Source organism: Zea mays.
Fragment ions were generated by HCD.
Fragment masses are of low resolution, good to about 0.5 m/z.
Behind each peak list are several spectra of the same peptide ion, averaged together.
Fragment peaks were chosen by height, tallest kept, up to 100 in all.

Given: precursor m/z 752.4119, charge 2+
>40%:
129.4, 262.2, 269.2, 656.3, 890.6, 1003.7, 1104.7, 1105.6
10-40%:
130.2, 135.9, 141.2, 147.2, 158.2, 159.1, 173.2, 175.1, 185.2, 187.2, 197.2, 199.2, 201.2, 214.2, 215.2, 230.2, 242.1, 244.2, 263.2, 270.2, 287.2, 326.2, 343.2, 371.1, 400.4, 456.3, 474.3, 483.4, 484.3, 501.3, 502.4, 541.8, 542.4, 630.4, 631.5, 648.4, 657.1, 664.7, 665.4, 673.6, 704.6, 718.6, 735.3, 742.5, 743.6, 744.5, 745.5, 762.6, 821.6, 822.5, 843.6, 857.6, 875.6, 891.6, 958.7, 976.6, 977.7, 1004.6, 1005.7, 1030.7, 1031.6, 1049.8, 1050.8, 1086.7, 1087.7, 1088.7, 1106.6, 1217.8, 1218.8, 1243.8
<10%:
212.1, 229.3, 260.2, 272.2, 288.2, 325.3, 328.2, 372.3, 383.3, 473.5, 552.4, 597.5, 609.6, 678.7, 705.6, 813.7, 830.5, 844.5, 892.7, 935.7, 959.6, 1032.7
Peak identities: 147.2 y1 +K, 262.2 y2 +D, 474.3 y4 +PD, 630.4 y5 +R, 890.6 y7 +FL, 1003.7 y8 +L, 502.4 y8++, 1104.7 y9 +T, 1217.8 y10 +I, 609.6 y10++, 673.6 y11++ +Q, 159.1 b2 +GT, 287.2 b3 +Q, 400.4 b4 +I, 501.3 b5 +T, 1030.7 b9, 244.2 y2-H2O, 1086.7 y9-H2O, 141.2 b2-H2O, 269.2 b3-H2O, 383.3 b4-NH3, 483.4 b5-H2O, 857.6 b8-NH3, 631.5 y5 isotope, 891.6 y7 isotope, 1004.6 y8 isotope, 1031.6 b9 isotope, 1105.6 y9 isotope
Match: GTQITLFLRPDDK
P(correct): 99%
Other possibilities: none
Modifications: none
Molecular formula: C67H110N18O21
Calculated mass: 1502.8093 Da
Share of listed intensity explained: 45%
Bonds covered: 9 of 12